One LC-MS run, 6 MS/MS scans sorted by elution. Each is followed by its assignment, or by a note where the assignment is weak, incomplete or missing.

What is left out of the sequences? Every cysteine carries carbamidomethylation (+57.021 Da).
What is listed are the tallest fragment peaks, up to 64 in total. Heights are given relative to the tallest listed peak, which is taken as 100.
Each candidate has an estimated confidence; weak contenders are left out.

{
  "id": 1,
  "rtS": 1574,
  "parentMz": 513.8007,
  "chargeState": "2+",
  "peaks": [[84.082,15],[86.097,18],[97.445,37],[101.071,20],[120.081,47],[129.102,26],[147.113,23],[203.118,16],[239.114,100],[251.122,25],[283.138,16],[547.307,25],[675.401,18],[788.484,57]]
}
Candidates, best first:
1) THLKTLGEK | 99%
Calculated monoisotopic mass: 1025.5869 Da
Explained intensity: 64%
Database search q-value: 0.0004
Neutral mass: 1025.587 Da
What each peak is:
ion	m/z
y1+ +K	147.113
y5+	547.307
y6+ +K	675.401
y7+ +L	788.484
b2+ +TH	239.114
y1-H2O+	129.102
imm. K-NH3	84.082
imm. L/I	86.097

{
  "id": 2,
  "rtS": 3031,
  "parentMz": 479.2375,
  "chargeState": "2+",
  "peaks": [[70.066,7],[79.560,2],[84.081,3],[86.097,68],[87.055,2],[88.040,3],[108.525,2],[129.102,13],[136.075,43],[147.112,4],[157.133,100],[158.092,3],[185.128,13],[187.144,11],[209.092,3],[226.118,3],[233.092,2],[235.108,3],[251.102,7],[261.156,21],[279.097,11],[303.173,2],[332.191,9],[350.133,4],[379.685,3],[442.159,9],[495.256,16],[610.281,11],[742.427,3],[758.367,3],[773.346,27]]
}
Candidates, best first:
1) AIYDYANK | 99%
Calculated monoisotopic mass: 956.4603 Da
Explained intensity: 89%
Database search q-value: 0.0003
Neutral mass: 956.460 Da
What each peak is:
ion	m/z
y1+ +K	147.112
y2+ +N	261.156
y3+ +A	332.191
y4+ +Y	495.256
y5+ +D	610.281
y6+ +Y	773.346
b2+ +AI	185.128
y1-H2O+	129.102
a2+	157.133
internal-YA	235.108
internal-YD-CO	251.102
internal-YD	279.097
internal-DYA	350.133
internal-YDY	442.159
imm. K-NH3	84.081
imm. L/I	86.097
imm. N	87.055
imm. D	88.040
imm. Y	136.075

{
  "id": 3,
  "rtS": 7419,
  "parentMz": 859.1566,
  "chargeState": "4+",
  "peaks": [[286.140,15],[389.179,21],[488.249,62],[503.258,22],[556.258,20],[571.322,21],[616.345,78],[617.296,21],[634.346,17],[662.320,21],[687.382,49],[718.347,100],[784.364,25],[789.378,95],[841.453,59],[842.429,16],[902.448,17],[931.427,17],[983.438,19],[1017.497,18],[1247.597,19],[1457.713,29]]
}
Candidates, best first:
1) IANNAAETTYGDLTNPDNTPITEDLATNEQAR | 60%
Neutral mass: 3432.597 Da
What each peak is:
ion	m/z
y4+	503.258
y5+ +N	617.296
y6+ +T	718.347
y7+ +A	789.378
y9+ +DL	1017.497
y11+ +TE	1247.597
y13+ +PI	1457.713
internal-GDL	286.140
internal-PITED	556.258

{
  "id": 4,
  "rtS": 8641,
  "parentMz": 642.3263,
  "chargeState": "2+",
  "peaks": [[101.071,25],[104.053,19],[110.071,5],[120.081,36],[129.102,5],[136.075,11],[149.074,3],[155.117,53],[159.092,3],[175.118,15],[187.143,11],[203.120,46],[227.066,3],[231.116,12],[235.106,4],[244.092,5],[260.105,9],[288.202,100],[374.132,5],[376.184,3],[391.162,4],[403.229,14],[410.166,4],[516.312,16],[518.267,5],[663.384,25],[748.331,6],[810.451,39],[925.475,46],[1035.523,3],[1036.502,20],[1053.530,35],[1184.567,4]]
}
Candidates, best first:
1) VMQDFFIDLR | 99%
Calculated monoisotopic mass: 1282.6380 Da
Explained intensity: 82%
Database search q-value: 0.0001
Neutral mass: 1282.638 Da
What each peak is:
ion	m/z
y1+ +R	175.118
y2+ +L	288.202
y3+ +D	403.229
y4+ +I	516.312
y5+ +F	663.384
y6+ +F	810.451
y7+ +D	925.475
y8+ +Q	1053.530
y9+ +M	1184.567
b2+ +VM	231.116
y8-H2O+	1035.523
y8-NH3+	1036.502
y8-H2O++	518.267
a2+	203.120
internal-QD	244.092
internal-MQ	260.105
internal-FID	376.184
internal-QDF	391.162
internal-DFF	410.166
imm. Q	101.071
imm. M	104.053
imm. F	120.081

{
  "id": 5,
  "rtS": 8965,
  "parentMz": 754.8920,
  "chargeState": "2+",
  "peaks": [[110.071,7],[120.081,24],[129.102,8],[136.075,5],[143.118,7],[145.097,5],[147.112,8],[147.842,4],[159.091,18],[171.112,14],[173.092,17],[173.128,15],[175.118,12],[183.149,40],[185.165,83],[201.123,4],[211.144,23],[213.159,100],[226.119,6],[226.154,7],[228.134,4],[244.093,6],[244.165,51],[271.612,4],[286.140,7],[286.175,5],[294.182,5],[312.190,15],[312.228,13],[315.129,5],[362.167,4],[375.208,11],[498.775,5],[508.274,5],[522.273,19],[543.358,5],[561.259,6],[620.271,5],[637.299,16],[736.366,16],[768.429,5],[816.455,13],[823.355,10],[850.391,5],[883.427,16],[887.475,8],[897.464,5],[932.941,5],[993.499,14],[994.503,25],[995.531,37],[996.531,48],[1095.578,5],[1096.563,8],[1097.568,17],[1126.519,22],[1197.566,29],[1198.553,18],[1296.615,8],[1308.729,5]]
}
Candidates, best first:
1) VLVADQFVDFMPK | 99%
Calculated monoisotopic mass: 1507.7745 Da
Explained intensity: 52%
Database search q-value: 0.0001
Neutral mass: 1507.769 Da
What each peak is:
ion	m/z
y1+ +K	147.112
y2+ +P	244.165
y3+ +M	375.208
y4+ +F	522.273
y5+ +D	637.299
y6+ +V	736.366
y7+ +F	883.427
y9+ +DQ	1126.519
y10+ +A	1197.566
y11+ +V	1296.615
b2+ +VL	213.159
b3+ +V	312.228
y1-H2O+	129.102
y2-H2O+	226.154
y5-NH3+	620.271
a2+	185.165
internal-VA-CO	143.118
internal-VA	171.112
internal-DQ	244.093
internal-VAD	286.140
internal-ADQ	315.129
internal-FVD	362.167
imm. F	120.081

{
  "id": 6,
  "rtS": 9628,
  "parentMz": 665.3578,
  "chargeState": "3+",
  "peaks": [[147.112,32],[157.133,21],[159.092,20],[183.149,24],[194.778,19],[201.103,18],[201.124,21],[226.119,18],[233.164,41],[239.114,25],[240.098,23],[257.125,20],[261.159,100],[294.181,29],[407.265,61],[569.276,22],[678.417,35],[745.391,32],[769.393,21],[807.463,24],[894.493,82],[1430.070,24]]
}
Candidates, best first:
1) FLVQAEGVQQSEATVLFK | 90%
Calculated monoisotopic mass: 1993.0520 Da
Explained intensity: 67%
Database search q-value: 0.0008
Neutral mass: 1993.052 Da
What each peak is:
ion	m/z
y1+ +K	147.112
y2+ +F	294.181
y3+ +L	407.265
y6+ +ATV	678.417
y7+ +E	807.463
y8+ +S	894.493
b2+ +FL	261.159
b7+	745.391
a2+	233.164
internal-TV	201.124
internal-QQ	257.125

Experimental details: The proteins had been digested by trypsin. Data were collected on Q Exactive Plus.